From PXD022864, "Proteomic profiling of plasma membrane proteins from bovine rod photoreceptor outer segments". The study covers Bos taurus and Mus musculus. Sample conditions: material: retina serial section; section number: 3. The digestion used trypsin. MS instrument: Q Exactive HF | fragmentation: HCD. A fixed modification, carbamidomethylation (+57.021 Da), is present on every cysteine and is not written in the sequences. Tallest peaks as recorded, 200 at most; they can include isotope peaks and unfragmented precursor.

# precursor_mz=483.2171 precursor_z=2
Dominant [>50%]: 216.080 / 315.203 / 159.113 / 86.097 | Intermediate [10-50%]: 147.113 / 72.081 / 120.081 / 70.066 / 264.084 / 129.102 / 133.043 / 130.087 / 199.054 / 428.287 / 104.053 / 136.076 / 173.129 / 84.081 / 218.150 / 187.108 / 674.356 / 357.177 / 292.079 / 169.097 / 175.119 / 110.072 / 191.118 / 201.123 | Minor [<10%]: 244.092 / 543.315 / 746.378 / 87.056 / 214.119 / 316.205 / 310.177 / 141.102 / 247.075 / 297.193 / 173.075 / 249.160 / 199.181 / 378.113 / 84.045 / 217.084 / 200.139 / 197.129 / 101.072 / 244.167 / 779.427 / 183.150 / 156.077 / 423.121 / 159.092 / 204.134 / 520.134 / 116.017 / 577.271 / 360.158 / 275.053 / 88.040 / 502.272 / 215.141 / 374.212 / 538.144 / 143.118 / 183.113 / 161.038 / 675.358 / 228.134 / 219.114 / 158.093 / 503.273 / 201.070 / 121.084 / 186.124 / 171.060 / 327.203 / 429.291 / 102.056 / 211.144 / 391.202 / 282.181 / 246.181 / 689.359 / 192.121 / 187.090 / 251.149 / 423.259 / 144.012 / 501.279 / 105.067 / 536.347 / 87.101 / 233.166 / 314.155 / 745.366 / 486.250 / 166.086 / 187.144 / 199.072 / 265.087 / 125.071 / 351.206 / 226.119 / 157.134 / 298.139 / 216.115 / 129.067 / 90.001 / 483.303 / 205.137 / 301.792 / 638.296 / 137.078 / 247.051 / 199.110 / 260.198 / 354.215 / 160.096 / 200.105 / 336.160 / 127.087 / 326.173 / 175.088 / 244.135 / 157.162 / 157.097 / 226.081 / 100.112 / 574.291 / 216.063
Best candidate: CMMDLPAK - 99%
Mods: only the fixed ones | Precursor error: +1.7 ppm | Intensity explained: 42% | Backbone bonds with an ion: 6 of 7 | Cleavage: one end was not made by the enzyme | Order taken from the database: C1-M2
Assigned peaks: y3 (315.203), L/I immonium (86.097), y1 (147.113), P immonium (70.066), a2 (264.084), y1-H2O (129.102), a1 (133.043), y1-NH3 (130.087), y4 (428.287), M immonium (104.053), K-NH3 immonium (84.081), y2 (218.150), y6 (674.356), b2 (292.079), y2-NH3 (201.123), y5 (543.315), y3 iso1 (316.205), y3-H2O (297.193), int. MMD (378.113), y2-H2O (200.139), b3 (423.121), b4-H2O (520.134), int. MDL (360.158), D immonium (88.040), b4 (538.144), y6 iso1 (675.358), y4 iso1 (429.291), int. LPA (282.181), L/I immonium iso1 (87.101), a2 iso1 (265.087), int. DLP (326.173)